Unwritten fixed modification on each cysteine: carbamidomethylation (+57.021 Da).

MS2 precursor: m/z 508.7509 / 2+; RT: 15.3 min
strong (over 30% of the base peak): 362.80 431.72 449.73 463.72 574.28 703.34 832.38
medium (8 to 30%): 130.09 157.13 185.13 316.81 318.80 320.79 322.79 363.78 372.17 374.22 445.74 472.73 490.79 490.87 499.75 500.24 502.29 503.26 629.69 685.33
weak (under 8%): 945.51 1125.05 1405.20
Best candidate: ALEEAEAQR - 99%
Elemental formula: C41H69N13O17; Calculated mass: 1015.4934 Da; Precursor mass error: -6.1 ppm; Intensity explained: 38%; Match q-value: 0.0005; Measured neutral mass: 1015.487 Da; Stretches of unproven order: A1-L2, A7-R9
Interpreted peaks:
157.13: a2
185.13: b2
372.17: int(LEE)
374.22: y3
499.75: parent-H2O²⁺
500.24: parent-NH3²⁺
503.26: y4
574.28: y5
685.33: y6-H2O
703.34: y6
832.38: y7

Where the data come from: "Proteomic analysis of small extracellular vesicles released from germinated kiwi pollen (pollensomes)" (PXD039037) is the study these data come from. The sample comes from Actinidia chinensis. Sample conditions: material: extracellular vesicles from pollen; treatment: germinated pollen; medium: germination medium (10% sucrose, boric acid, calcium nitrate). The proteins were cleaved with trypsin. For these measurements the instrument was TripleTOF 6600.